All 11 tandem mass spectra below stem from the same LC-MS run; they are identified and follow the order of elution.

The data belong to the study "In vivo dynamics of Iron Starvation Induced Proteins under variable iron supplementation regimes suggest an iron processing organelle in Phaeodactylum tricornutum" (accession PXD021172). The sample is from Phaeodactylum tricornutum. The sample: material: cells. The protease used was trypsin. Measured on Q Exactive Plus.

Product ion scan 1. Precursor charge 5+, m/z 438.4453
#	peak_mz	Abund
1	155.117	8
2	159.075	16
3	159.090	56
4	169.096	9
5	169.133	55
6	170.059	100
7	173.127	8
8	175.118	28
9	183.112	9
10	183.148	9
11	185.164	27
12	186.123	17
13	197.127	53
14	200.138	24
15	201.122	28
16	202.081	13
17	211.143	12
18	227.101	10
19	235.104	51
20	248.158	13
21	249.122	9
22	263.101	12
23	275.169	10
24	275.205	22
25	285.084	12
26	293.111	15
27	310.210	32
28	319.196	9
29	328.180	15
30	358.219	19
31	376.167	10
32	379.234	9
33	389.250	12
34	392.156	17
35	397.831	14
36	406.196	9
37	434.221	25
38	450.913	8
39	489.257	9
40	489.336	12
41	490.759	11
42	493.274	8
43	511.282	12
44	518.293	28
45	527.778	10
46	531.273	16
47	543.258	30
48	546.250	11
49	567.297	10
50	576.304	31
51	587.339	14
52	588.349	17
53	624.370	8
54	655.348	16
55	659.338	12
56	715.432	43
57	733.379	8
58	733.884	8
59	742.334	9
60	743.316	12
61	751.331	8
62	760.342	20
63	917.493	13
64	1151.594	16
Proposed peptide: IPVISNVDAKPHSDPETIKK, probability 99%
Identified fragments:
mz,ion
183.148,a(2)
211.143,b(2)
275.205,y(2)
310.210,b(3)
358.219,y(6)^2
450.913,y(12)^3
489.257,y(13)^3
489.336,y(4)
511.282,int. PVISN
527.778,y(9)^2
567.297,b(16)^3
576.304,y(10)^2
624.370,b(6)
715.432,y(6)
733.379,y(13)^2
733.884,y(13)^2 isotope
917.493,y(8)
1151.594,y(10)

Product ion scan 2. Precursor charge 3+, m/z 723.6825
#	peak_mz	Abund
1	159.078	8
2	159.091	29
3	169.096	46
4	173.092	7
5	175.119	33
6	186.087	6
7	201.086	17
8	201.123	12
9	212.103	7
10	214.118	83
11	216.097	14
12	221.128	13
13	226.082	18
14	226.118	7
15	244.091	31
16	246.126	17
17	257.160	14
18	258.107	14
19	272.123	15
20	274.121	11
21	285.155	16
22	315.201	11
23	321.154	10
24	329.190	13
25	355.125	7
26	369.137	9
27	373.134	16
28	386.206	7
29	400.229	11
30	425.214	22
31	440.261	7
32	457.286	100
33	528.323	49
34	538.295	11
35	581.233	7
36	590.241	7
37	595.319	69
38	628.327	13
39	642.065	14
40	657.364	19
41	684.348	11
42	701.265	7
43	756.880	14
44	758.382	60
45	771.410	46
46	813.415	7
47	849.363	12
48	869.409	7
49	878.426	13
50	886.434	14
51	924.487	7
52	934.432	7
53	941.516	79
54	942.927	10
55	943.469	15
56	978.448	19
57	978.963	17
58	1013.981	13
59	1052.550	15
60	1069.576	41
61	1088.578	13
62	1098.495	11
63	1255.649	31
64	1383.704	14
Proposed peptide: AAAAENEEQWQGLNEAPGRK, probability 99%
Identified fragments:
mz,ion
159.091,Imm-W
169.096,int. AP
173.092,int. AE-CO
186.087,int. QG
201.086,int. AE
214.118,b(3)
216.097,int. EN-CO
226.082,int. EN-H2O
226.118,int. APG
244.091,int. EN
257.160,a(4)
258.107,int. EQ
272.123,int. AAE
285.155,b(4)
329.190,y(6)^2
355.125,int. ENE-H2O
373.134,int. ENE
386.206,y(7)^2
440.261,y(4)-NH3
457.286,y(4)
528.323,y(5)
628.327,y(11)^2
657.364,y(6)
756.880,y(13)^2
771.410,y(7)
869.409,y(15)-H2O^2
878.426,y(15)^2
924.487,y(9)-NH3
934.432,y(16)-NH3^2
941.516,y(9)
942.927,y(16)^2
978.448,y(17)^2
1013.981,y(18)^2
1052.550,y(10)-NH3
1069.576,y(10)
1255.649,y(11)
1383.704,y(12)

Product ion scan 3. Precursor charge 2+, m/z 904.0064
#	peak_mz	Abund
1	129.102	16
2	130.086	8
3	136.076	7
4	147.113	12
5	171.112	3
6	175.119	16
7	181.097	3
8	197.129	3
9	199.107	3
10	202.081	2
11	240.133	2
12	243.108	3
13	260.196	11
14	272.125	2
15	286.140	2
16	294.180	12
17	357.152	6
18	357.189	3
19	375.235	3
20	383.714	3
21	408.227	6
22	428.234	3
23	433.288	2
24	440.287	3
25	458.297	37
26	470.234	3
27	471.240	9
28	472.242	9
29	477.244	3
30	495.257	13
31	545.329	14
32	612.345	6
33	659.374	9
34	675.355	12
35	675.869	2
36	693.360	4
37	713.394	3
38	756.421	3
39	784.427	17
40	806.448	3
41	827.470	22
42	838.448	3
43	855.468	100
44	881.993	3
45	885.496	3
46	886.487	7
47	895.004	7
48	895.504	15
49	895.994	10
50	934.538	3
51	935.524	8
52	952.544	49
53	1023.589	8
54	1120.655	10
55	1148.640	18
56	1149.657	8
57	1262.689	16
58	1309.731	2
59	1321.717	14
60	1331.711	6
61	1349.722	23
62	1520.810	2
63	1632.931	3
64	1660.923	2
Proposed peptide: RAEAALTAAPPVNSPTLK, probability 99%
Identified fragments:
mz,ion
129.102,y(1)-H2O
130.086,y(1)-NH3
147.113,y(1)
171.112,int. PT-CO
181.097,int. PT-H2O
197.129,int. PV
199.107,int. PT
202.081,int. NS
240.133,int. AAP
260.196,y(2)
272.125,int. AEA
286.140,int. SPT
294.180,int. PPV
357.189,b(3)
408.227,int. PPVN
440.287,y(4)-H2O
458.297,y(4)
495.257,int. PPVNS
545.329,y(5)
612.345,b(6)
659.374,y(6)
675.355,b(14)^2
713.394,b(7)
784.427,b(8)
827.470,a(9)
838.448,b(9)-NH3
855.468,b(9)
895.004,p-H2O^2
895.504,p-NH3^2
934.538,y(9)-H2O
935.524,y(9)-NH3
952.544,y(9)
1023.589,y(10)
1148.640,b(12)
1262.689,b(13)
1321.717,a(14)
1331.711,b(14)-H2O
1349.722,b(14)
1660.923,b(17)

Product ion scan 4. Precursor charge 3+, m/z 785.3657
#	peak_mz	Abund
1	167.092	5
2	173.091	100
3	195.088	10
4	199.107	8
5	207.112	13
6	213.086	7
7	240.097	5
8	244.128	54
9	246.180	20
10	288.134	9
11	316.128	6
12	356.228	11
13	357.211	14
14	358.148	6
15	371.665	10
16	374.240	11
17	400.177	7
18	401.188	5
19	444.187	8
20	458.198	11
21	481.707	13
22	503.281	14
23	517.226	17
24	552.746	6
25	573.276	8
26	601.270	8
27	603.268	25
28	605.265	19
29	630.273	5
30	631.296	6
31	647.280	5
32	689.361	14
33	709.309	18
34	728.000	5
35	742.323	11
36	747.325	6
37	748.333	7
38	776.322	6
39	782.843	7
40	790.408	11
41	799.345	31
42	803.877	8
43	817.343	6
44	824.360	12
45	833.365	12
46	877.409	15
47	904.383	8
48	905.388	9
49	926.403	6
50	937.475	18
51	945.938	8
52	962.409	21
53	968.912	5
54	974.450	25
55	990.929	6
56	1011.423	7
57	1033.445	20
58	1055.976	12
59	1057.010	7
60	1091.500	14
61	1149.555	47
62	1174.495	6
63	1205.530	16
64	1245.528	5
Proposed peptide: TAAYGHFGREDPDFTWEQVK, probability 99%
Identified fragments:
mz,ion
167.092,int. GH-CO
173.091,b(2)
195.088,int. GH
213.086,int. DP
244.128,b(3)
246.180,y(2)
288.134,int. TW
316.128,int. WE
356.228,y(3)-H2O
357.211,y(3)-NH3
358.148,int. YGH
374.240,y(3)
444.187,int. WEQ
458.198,int. GRED
503.281,y(4)
573.276,a(6)
601.270,b(6)
603.268,b(11)^2
647.280,int. PDFTW
689.361,y(5)
709.309,b(13)^2
728.000,y(18)^3
748.333,b(7)
776.322,int. PDFTWE
782.843,b(14)^2
790.408,y(6)
803.877,y(13)^2
824.360,b(15)-H2O^2
833.365,b(15)^2
877.409,y(14)^2
926.403,b(16)^2
937.475,y(7)
945.938,y(15)^2
974.450,y(16)^2
990.929,b(17)^2
1055.976,y(17)^2
1091.500,y(18)^2
1149.555,y(9)
1205.530,b(11)

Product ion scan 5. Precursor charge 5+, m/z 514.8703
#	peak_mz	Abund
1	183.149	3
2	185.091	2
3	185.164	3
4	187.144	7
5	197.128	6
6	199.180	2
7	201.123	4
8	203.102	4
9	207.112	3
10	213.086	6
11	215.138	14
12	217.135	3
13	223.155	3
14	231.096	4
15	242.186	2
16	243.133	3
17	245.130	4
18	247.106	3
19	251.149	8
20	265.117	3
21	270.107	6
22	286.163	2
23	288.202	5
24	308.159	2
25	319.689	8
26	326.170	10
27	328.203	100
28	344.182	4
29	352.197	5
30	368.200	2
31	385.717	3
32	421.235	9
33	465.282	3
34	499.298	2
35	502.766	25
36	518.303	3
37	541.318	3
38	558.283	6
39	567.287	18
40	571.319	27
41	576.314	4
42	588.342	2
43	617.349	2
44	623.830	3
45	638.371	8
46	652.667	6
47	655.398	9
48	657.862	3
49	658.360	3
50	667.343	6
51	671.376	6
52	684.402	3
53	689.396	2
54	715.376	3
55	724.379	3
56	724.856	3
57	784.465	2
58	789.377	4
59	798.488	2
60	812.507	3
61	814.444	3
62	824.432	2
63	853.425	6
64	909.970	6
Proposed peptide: GTEITLHLKEDSLEYADPNRLR, probability 99%
Identified fragments:
mz,ion
185.091,int. DP-CO
187.144,int. IT-CO
197.128,int. IT-H2O
201.123,int. SL
203.102,int. TE-CO
213.086,int. DP
215.138,int. IT
223.155,int. LH-CO
231.096,int. TE
242.186,int. LK
243.133,int. EI
251.149,int. LH
270.107,b(3)-H2O
288.202,y(2)
319.689,y(5)-NH3^2
326.170,int. TEI-H2O
328.203,y(5)^2
344.182,int. TEI
352.197,int. TLH
385.717,y(6)^2
421.235,y(7)^2
465.282,int. ITLH
502.766,y(8)^2
541.318,y(4)-NH3
558.283,y(9)-H2O^2
567.287,y(9)^2
623.830,y(10)^2
638.371,y(5)-NH3
652.667,y(16)^3
655.398,y(5)
667.343,y(11)^2
724.856,y(12)^2
789.377,y(13)^2
824.432,y(7)-NH3
853.425,y(14)^2
909.970,y(15)^2

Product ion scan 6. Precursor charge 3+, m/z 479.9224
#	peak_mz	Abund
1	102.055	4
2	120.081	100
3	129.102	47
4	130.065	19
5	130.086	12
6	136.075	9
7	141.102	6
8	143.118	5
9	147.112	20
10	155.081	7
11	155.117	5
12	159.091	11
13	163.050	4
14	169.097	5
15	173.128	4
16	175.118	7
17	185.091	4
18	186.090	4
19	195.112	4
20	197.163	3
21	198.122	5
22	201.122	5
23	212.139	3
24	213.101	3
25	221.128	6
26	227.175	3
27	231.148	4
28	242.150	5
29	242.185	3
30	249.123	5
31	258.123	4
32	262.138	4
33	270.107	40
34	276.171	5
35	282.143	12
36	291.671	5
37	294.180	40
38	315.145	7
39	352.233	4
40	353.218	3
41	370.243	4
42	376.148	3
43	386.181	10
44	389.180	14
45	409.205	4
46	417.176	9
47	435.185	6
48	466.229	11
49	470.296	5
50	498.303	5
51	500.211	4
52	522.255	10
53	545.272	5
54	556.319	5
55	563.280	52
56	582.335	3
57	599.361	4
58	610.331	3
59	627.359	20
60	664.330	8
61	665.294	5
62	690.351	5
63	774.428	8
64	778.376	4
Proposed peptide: KIQWAFTPGDFK, probability 99%
Identified fragments:
mz,ion
120.081,Imm-F
129.102,y(1)-H2O
130.086,y(1)-NH3
147.112,y(1)
155.081,int. PG
159.091,Imm-W
221.128,int. FT-CO
242.150,int. IQ
242.185,b(2)
249.123,int. FT
258.123,int. WA
270.107,int. PGD
276.171,y(2)-H2O
282.143,y(5)^2
294.180,y(2)
315.145,int. QW
352.233,b(3)-H2O
353.218,b(3)-NH3
370.243,b(3)
386.181,int. QWA
409.205,y(3)
417.176,int. PGDF
466.229,y(4)
545.272,y(5)-H2O
556.319,b(4)
563.280,y(5)
599.361,a(5)
610.331,b(5)-NH3
627.359,b(5)
664.330,y(6)
774.428,b(6)

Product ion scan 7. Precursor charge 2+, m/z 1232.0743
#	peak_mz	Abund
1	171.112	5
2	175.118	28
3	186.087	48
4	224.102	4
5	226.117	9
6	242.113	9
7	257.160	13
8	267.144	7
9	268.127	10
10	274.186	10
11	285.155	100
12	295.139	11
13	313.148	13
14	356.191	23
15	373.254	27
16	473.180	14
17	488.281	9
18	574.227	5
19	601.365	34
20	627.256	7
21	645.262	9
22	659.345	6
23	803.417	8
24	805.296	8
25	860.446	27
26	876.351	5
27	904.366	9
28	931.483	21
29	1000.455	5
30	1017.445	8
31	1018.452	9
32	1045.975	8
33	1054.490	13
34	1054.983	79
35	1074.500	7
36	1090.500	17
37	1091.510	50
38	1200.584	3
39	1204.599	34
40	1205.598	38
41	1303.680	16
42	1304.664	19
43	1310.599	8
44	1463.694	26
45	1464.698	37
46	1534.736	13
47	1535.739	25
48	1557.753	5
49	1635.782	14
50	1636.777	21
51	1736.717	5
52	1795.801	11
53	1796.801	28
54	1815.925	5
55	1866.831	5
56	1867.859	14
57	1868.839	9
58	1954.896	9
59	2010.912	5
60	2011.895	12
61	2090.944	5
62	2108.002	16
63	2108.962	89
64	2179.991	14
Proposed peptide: NAVAPGSAC(cam)TAC(cam)VIC(cam)AGSDLDVVR, probability 99%
Identified fragments:
mz,ion
171.112,int. AV
175.118,y(1)
186.087,b(2)
224.102,int. PGS-H2O
226.117,int. APG
242.113,int. PGS
257.160,a(3)
267.144,b(3)-H2O
268.127,b(3)-NH3
274.186,y(2)
285.155,b(3)
313.148,int. APGS
356.191,b(4)
373.254,y(3)
473.180,int. PGSAC(cam)
488.281,y(4)
574.227,int. PGSAC(cam)T
601.365,y(5)
803.417,y(7)
860.446,y(8)
931.483,y(9)
1000.455,b(11)
1045.975,y(20)-NH3^2
1054.490,y(20)^2
1074.500,y(10)-NH3
1091.510,y(10)
1204.599,y(11)
1205.598,y(11) isotope
1303.680,y(12)
1463.694,y(13)
1464.698,y(13) isotope
1534.736,y(14)
1635.782,y(15)
1636.777,y(15) isotope
1795.801,y(16)
1866.831,y(17)
2010.912,y(19)
2090.944,y(20)-NH3

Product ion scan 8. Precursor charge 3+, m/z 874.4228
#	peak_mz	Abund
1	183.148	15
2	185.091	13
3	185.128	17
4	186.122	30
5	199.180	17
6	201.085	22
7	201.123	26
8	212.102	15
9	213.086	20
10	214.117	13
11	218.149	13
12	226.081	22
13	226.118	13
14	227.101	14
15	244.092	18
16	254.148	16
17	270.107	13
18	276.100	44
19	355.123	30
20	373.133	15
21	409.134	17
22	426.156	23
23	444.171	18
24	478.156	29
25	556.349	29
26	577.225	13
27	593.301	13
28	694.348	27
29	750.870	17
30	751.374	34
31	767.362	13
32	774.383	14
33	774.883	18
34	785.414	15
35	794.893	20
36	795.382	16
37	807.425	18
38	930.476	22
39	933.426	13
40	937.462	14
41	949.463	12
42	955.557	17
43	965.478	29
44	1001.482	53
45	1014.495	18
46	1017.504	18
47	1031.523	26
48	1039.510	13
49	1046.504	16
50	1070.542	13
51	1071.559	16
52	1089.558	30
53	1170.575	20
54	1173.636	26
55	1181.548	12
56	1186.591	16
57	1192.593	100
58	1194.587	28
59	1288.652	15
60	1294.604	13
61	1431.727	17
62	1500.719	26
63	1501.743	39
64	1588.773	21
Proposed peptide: M(ox)QSDVWGTISPDGSISHITGGNFAK, probability 90%
Identified fragments:
mz,ion
201.123,y(2)-NH3
212.102,b(2)-CH4SO
218.149,y(2)
270.107,int. PDG
276.100,b(2)
478.156,b(4)
577.225,b(5)
593.301,y(6)
694.348,y(7)
750.870,y(15)^2
807.425,y(8)
1014.495,y(10)-NH3
1031.523,y(10)
1288.652,y(13)
1500.719,y(15)

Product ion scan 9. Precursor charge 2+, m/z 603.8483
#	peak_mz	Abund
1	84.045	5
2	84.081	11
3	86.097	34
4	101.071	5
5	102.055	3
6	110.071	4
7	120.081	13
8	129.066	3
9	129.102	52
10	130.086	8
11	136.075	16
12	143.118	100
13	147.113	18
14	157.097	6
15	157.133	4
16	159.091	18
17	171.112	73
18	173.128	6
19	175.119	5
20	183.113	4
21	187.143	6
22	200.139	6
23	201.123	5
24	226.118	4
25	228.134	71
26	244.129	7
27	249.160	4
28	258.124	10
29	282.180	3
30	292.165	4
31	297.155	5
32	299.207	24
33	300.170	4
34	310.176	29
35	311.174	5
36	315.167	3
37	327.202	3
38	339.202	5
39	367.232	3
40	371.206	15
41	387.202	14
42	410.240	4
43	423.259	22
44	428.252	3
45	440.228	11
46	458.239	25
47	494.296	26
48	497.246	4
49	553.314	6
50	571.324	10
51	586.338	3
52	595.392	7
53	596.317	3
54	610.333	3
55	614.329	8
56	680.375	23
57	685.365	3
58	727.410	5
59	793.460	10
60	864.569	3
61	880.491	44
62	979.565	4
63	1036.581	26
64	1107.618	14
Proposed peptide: VAGVSLWALYK, probability 99%
Identified fragments:
mz,ion
84.081,Imm-K-NH3
86.097,Imm-L/I
101.071,int. AG-CO
129.066,int. AG
129.102,y(1)-H2O
130.086,y(1)-NH3
136.075,Imm-Y
143.118,a(2)
147.113,y(1)
157.097,int. GV
159.091,Imm-W
171.112,b(2)
173.128,int. SL-CO
183.113,int. SL-H2O
200.139,a(3)
201.123,int. SL
226.118,int. GVS-H2O
228.134,b(3)
244.129,int. GVS
258.124,int. WA
292.165,y(2)-H2O
299.207,a(4)
300.170,int. LW
310.176,y(2)
315.167,int. AGVS
327.202,b(4)
371.206,int. LWA
387.202,int. SLW
423.259,y(3)
458.239,int. SLWA
494.296,y(4)
680.375,y(5)
793.460,y(6)
880.491,y(7)
979.565,y(8)
1036.581,y(9)
1107.618,y(10)

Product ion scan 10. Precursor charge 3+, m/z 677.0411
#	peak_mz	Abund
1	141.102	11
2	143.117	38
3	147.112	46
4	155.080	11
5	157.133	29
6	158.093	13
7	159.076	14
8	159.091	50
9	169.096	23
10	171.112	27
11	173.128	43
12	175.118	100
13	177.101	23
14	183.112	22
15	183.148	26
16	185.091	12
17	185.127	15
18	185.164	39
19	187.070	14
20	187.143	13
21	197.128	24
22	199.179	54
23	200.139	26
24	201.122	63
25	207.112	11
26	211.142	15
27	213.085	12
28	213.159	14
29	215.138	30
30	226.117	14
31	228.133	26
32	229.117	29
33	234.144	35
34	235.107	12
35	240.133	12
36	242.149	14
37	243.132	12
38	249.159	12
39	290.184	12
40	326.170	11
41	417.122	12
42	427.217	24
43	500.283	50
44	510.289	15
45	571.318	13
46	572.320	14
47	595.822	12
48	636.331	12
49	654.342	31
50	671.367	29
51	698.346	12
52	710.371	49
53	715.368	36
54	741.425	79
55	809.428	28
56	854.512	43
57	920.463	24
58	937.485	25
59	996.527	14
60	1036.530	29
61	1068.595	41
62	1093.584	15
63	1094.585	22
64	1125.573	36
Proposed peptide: RQTLLELVDFVNTPAGQK, probability 90%
Identified fragments:
mz,ion
147.112,y(1)
226.117,int. PAG
500.283,y(5)
636.331,y(12)-NH3^2
671.367,p-NH3^3
698.346,y(7)-NH3
715.368,y(7)
741.425,b(6)
854.512,b(7)
1068.595,b(9)

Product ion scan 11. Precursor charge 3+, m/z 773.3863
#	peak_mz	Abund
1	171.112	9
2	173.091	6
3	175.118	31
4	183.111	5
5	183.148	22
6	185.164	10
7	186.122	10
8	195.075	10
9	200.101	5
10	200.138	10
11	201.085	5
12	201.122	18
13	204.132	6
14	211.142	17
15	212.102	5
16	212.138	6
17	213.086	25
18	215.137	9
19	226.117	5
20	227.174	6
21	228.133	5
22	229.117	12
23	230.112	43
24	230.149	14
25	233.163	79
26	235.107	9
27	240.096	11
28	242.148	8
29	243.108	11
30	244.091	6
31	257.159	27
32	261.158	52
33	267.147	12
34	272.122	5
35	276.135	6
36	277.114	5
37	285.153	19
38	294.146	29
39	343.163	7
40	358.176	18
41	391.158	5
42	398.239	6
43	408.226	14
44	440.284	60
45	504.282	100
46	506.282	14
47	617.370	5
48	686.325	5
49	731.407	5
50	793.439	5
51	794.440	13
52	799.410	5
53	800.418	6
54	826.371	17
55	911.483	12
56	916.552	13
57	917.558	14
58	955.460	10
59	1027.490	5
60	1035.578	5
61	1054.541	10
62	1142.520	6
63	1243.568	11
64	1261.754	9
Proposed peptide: FIFFSAQNVEQFENIPLM(ox)K, probability 90%
Identified fragments:
mz,ion
230.149,y(2)-CH4SO
233.163,a(2)
261.158,b(2)
276.135,y(2)-H2O
294.146,y(2)
358.176,int. PLM(ox)
391.158,int. FEN
408.226,b(3)
440.284,y(4)-CH4SO
504.282,y(4)
617.370,y(5)
731.407,y(6)
955.460,b(8)